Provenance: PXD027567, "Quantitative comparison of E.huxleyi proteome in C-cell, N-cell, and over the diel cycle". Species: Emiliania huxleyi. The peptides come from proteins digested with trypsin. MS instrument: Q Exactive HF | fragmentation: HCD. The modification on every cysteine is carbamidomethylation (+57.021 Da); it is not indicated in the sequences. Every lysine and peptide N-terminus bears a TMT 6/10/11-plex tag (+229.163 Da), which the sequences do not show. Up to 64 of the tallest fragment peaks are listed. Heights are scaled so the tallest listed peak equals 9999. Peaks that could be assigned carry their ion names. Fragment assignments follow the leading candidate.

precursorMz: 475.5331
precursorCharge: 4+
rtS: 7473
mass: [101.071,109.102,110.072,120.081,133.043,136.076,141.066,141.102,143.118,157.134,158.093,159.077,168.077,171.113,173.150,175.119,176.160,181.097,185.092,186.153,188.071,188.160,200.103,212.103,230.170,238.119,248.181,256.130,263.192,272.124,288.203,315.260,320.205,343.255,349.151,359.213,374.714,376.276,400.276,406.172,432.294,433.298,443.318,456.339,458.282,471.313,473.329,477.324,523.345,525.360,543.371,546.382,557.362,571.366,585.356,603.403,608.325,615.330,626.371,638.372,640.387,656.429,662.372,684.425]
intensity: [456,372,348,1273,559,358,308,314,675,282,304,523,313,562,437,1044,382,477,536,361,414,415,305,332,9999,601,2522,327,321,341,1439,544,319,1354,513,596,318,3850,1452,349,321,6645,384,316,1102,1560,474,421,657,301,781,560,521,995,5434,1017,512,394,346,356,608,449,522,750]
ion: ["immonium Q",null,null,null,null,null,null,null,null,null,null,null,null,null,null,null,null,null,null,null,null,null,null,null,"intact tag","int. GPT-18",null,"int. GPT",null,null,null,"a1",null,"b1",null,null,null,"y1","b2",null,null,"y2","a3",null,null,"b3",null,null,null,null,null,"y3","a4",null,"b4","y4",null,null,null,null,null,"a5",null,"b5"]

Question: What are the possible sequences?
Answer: {"LGANVASAQGPTGLGK": 0.99}

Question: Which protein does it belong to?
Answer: Photosystem II CP43 reaction center protein (psbC, Q4G396), residues 322 to 337.

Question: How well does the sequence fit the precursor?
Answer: The calculated value is m/z 475.5321, and the resulting error is +2.2 ppm.

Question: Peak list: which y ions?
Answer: y1, y2, y3 and y4.

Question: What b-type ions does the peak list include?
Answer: b1, b2, b3, b4 and b5.